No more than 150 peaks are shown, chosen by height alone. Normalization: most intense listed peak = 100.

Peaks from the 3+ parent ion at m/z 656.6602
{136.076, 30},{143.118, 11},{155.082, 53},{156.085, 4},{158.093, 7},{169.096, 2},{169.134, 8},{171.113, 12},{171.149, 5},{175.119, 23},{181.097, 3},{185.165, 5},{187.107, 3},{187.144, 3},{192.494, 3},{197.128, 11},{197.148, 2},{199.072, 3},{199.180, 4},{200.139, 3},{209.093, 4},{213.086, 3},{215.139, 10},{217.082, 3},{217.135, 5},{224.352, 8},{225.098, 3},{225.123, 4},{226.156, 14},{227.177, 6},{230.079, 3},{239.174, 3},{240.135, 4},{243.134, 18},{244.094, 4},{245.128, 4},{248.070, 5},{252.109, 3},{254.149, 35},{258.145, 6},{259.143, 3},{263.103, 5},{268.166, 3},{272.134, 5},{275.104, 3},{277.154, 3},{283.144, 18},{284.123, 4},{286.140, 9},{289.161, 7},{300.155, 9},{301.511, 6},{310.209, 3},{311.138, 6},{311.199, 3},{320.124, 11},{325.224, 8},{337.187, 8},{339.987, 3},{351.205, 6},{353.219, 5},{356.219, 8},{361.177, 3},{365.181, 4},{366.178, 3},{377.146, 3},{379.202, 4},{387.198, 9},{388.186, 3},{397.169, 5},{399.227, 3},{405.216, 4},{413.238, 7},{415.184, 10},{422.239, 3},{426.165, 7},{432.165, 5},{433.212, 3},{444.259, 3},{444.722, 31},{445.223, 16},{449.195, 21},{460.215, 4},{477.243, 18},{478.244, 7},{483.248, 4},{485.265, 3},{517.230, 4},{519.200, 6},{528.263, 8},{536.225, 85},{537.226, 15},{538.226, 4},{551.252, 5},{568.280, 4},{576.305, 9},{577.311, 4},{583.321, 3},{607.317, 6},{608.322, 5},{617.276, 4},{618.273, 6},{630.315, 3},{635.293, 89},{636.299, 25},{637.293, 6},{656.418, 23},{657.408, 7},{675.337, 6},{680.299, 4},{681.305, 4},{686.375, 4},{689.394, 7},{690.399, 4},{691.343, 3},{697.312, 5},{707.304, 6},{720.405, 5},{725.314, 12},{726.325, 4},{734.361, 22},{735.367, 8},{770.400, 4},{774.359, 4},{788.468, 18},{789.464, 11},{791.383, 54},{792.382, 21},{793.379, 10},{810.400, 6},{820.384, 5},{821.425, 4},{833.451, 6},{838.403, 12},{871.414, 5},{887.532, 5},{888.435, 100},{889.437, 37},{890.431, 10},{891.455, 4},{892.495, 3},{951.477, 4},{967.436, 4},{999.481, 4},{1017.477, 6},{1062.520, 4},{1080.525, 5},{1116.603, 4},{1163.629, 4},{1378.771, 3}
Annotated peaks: 175.119 (y1) | 289.161 (y2) | 449.195 (y3) | 225.098 (y3²⁺) | 536.225 (y4) | 635.293 (y5) | 734.361 (y6) | 791.383 (y7) | 888.435 (y8) | 444.722 (y8²⁺) | 1017.477 (y9) | 311.138 (b2) | 426.165 (b3) | 725.314 (b6) | 838.403 (b7) | 951.477 (b8) | 1080.525 (b9) | 158.093 (y1-NH3) | 272.134 (y2-NH3) | 432.165 (y3-NH3) | 519.200 (y4-NH3) | 617.276 (y5-H2O) | 774.359 (y7-NH3) | 871.414 (y8-NH3) | 707.304 (b6-H2O) | 820.384 (b7-H2O) | 1062.520 (b9-H2O) | 283.144 (a2) | 810.400 (a7) | 143.118 (internal-GL-CO) | 155.082 (internal-PG) | 169.096 (internal-VS-H2O) | 171.113 (internal-GL) | 187.107 (internal-VS) | 199.180 (internal-LL-CO) | 215.139 (internal-LE-CO) | 225.123 (internal-LE-H2O) | 227.177 (internal-LL) | 243.134 (internal-LE) | 248.070 (internal-SC(+57.02)) | 254.149 (internal-PGV) | 263.103 (internal-FD) | 284.123 (internal-EPG) | 286.140 (internal-DGL) | 300.155 (internal-GLE) | 320.124 (internal-FDG) | 353.219 (internal-PGVV) | 356.219 (internal-LEL) | 413.238 (internal-GLEL) | 415.184 (internal-DGLE) | 433.212 (internal-FDGL) | 136.076 (immonium Y) | 156.085 (internal-PG iso1) | 445.223 (y8²⁺ iso1) | 537.226 (y4 iso1) | 538.226 (y4 iso2) | 636.299 (y5 iso1) | 735.367 (y6 iso1) | 792.382 (y7 iso1) | 793.379 (y7 iso2) | 889.437 (y8 iso1)
Interpretation: YFDGLELLEPGVVSC(+57.02)NR, 99%
Precursor mass error: +6.6 ppm
Share of listed intensity explained: 67%
Bonds covered: 13 of 16
Neutral mass: 1966.959 Da
Stretches of unproven order: Y1-F2, G4-E6

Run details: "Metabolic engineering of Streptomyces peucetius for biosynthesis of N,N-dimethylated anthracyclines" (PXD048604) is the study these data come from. Organism(s): Streptomyces peucetius subsp. caesius. The protease here was trypsin. Peptides were fragmented with HCD and the spectra were recorded on Q Exactive HF.